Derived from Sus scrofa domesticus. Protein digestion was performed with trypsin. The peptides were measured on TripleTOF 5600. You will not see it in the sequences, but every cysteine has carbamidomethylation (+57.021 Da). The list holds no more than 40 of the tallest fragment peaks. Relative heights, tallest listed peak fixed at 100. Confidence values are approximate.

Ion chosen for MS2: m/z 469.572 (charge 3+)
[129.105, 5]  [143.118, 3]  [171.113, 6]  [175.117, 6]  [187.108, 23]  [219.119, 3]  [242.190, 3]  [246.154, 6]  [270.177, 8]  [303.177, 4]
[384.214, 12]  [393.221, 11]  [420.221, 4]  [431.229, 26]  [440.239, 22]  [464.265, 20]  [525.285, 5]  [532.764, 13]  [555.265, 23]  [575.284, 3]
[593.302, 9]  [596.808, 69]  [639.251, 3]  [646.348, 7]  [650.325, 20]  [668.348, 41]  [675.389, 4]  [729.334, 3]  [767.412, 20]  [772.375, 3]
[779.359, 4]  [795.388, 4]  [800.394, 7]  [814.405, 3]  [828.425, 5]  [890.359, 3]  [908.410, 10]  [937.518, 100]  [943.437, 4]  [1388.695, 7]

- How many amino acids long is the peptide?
  12 residues in total.

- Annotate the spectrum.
  175.12: y1; 246.15: y2; 393.22: y3; 464.27: y4; 593.30: y5; 650.33: y6; 779.36: y7; 908.41: y8; 532.76: y9++; 596.81: y10++; 646.35: y11++; 431.23: y11+++; 814.41: b7; 943.44: b8; 575.28: y5-H2O; 187.11: a2

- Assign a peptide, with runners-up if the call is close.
  #1 DVKREEGEAFAR | high